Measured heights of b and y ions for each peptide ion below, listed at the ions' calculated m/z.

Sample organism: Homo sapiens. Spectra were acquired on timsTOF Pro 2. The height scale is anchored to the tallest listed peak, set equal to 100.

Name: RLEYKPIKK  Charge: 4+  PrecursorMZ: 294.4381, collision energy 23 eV
[270.192, 34] = b2
[275.208, 89] = y2
[388.292, 43] = y3
[388.755, 83] = y6++
[399.235, 40] = b3
[485.345, 100] = y4
[562.298, 27] = b4
[613.440, 65] = y5
[690.393, 40] = b5

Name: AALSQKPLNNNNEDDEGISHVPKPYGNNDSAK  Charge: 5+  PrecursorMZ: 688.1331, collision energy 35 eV
[305.182, 71] = y3
[462.269, 70] = b9++
[595.794, 67] = y11++
[599.351, 54] = b6
[648.295, 47] = y6
[697.855, 79] = b13++
[705.316, 51] = y7
[757.373, 62] = y14++
[809.488, 93] = b8
[842.426, 77] = y16++
[868.380, 56] = y8
[906.947, 62] = y17++
[923.531, 51] = b9
[964.461, 100] = y18++
[965.432, 52] = y9
[1037.574, 76] = b10
[1074.501, 11] = b20++
[1086.496, 48] = y20++
[1190.580, 83] = y11

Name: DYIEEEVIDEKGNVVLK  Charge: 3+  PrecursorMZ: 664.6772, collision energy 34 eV
[260.197, 37] = y2
[279.098, 24] = b2
[557.827, 37] = y10++
[671.882, 100] = y12++
[736.404, 14] = y13++
[779.309, 21] = b6
[800.925, 55] = y14++
[857.467, 38] = y15++
[1001.563, 34] = y9
[1114.647, 31] = y10

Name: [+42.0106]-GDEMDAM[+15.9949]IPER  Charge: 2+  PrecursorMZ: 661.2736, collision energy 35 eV
[304.162, 28] = y2
[344.109, 37] = b3
[401.214, 100] = y3
[475.149, 18] = b4
[514.298, 25] = y4
[590.176, 23] = b5
[661.213, 54] = b6
[661.334, 31] = y5
[732.371, 19] = y6
[808.249, 15] = b7
[847.398, 31] = y7
[978.438, 23] = y8
[1107.481, 23] = y9

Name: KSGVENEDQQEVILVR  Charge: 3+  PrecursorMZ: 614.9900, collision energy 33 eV
[216.134, 54] = b2
[274.187, 59] = y2
[300.216, 68] = y5++
[372.224, 24] = b4
[387.271, 43] = y3
[428.766, 58] = y7++
[430.193, 42] = b8++
[500.355, 77] = y4
[501.267, 47] = b5
[558.252, 41] = b10++
[599.424, 100] = y5
[615.310, 36] = b6
[622.773, 30] = b11++
[672.307, 42] = b12++
[728.466, 100] = y6
[744.352, 38] = b7
[785.391, 31] = b14++
[856.525, 58] = y7
[859.379, 66] = b8
[984.584, 20] = y8
[987.438, 21] = b9
[1099.611, 7] = y9
[1115.496, 35] = b10
[1244.539, 18] = b11

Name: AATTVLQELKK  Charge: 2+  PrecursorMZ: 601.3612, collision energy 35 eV
[275.208, 64] = y2
[345.177, 16] = b4
[388.292, 36] = y3
[444.245, 49] = b5
[517.334, 51] = y4
[557.329, 37] = b6
[645.393, 76] = y5
[758.477, 100] = y6
[814.430, 36] = b8
[857.545, 57] = y7
[958.593, 50] = y8
[1059.641, 90] = y9
[1130.678, 72] = y10

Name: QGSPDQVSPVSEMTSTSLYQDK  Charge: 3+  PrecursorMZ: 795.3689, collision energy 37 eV
[390.198, 33] = y3
[485.199, 28] = b5
[553.262, 53] = y4
[613.258, 26] = b6
[666.346, 61] = y5
[712.326, 43] = b7
[753.378, 45] = y6
[793.374, 81] = y14++
[799.358, 100] = b8
[836.890, 33] = y15++
[854.425, 66] = y7
[941.457, 45] = y8
[995.479, 38] = b10
[1042.505, 26] = y9
[1173.546, 26] = y10
[1211.554, 86] = b12
[1389.620, 25] = y12
[1585.741, 19] = y14

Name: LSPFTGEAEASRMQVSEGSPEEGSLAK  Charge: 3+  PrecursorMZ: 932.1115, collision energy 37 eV
[445.245, 71] = b4
[689.327, 30] = b13++
[732.356, 78] = b7
[803.393, 76] = b8
[830.425, 26] = y8
[932.436, 50] = b9
[982.955, 100] = b19++
[996.471, 66] = y19++

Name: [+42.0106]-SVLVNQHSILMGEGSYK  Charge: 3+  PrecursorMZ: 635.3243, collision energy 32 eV
[229.118, 35] = b2
[454.230, 32] = y4
[454.235, 33] = b8++
[567.319, 4] = b10++
[611.300, 46] = y11++
[781.885, 100] = y14++
[797.898, 45] = b15++
[838.427, 52] = y15++
[884.418, 20] = y8
[997.502, 19] = y9

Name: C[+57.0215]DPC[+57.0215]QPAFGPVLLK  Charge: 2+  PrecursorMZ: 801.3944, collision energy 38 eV
[276.065, 97] = b2
[373.281, 100] = y3
[533.148, 48] = b4
[569.402, 97] = y5
[626.424, 66] = y6
[661.207, 60] = b5
[773.492, 43] = y7
[829.297, 50] = b7
[844.529, 71] = y8
[941.582, 77] = y9
[1033.387, 83] = b9
[1069.641, 45] = y10
[1326.724, 53] = y12

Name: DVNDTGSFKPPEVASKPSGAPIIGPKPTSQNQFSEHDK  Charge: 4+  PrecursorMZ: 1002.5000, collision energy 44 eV
[399.199, 85] = y3
[615.273, 83] = y5
[709.321, 71] = y12++
[762.342, 36] = y6
[890.400, 95] = y7
[906.947, 100] = y16++
[963.489, 56] = y17++
[1004.443, 94] = y8
[1132.502, 95] = y9
[1168.088, 29] = y22++
[1545.729, 53] = y13

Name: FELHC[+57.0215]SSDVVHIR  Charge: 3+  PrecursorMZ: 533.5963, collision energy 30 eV
[277.118, 29] = b2
[288.203, 31] = y2
[390.202, 24] = b3
[425.262, 92] = y3
[488.695, 37] = b8++
[524.330, 100] = y4
[536.764, 42] = y9++
[605.293, 42] = y10++
[623.399, 40] = y5
[661.835, 3] = y11++
[687.292, 17] = b5
[726.357, 46] = y12++
[738.426, 27] = y6
[774.324, 28] = b6
[825.458, 16] = y7
[861.356, 22] = b7
[912.490, 11] = y8
[976.383, 24] = b8
[1072.520, 19] = y9
[1075.451, 28] = b9